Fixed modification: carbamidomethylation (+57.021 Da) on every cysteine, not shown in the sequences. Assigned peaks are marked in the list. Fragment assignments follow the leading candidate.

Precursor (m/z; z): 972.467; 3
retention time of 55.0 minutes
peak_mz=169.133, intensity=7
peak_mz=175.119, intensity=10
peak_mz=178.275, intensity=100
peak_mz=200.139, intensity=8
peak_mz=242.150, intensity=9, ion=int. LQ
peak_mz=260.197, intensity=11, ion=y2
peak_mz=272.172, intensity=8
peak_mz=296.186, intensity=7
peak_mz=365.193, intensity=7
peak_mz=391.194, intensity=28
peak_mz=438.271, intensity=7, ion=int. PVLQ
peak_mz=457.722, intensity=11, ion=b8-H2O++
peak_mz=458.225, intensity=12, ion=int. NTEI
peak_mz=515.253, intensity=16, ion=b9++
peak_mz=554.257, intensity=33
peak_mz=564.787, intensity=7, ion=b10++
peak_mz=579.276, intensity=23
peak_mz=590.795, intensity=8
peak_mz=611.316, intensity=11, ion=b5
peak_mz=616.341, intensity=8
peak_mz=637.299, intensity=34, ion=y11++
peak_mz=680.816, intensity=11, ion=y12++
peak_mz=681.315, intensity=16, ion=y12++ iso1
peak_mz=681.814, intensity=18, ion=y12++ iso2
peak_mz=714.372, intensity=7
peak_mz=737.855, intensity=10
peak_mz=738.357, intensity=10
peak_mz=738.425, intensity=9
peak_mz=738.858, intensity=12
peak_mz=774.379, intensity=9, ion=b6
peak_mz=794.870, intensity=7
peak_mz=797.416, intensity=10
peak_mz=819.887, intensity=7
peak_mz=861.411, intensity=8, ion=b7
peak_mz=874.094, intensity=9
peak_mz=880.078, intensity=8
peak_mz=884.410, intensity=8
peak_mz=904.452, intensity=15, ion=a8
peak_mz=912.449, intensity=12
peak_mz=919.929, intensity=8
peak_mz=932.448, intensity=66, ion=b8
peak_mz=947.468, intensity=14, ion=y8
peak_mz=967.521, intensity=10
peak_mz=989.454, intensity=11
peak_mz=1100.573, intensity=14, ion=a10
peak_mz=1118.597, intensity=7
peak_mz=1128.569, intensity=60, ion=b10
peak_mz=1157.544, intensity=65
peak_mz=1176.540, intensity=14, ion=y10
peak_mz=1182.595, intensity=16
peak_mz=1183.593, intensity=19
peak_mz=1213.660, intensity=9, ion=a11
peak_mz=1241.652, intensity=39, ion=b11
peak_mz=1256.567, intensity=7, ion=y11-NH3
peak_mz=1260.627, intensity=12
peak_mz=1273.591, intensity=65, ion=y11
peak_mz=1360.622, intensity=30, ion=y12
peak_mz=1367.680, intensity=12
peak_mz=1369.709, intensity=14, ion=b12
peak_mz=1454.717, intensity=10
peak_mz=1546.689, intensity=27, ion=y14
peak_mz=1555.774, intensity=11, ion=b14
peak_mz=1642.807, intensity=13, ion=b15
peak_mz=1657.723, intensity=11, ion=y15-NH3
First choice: DRPEIYSAPVLQGESPNDDDNTEIIK
ID confidence: 99%
Could also be: n/a
Modified residues: none
Theoretical neutral mass: 2914.3832 Da
Intensity explained: 53%
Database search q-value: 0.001
Taxon: Saccharomyces cerevisiae
Measured neutral mass: 2914.379 Da
Peptide ends: one end was not made by the enzyme
Order not fixed by the main ion series: D1-I5, G13-E14, N17-D18, D19-I24, I25-K26

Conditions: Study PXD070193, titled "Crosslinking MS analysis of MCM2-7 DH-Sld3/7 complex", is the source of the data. The sample was sourced from Saccharomyces cerevisiae. The sample was digested using trypsin. The peptides were measured on Orbitrap Fusion Lumos.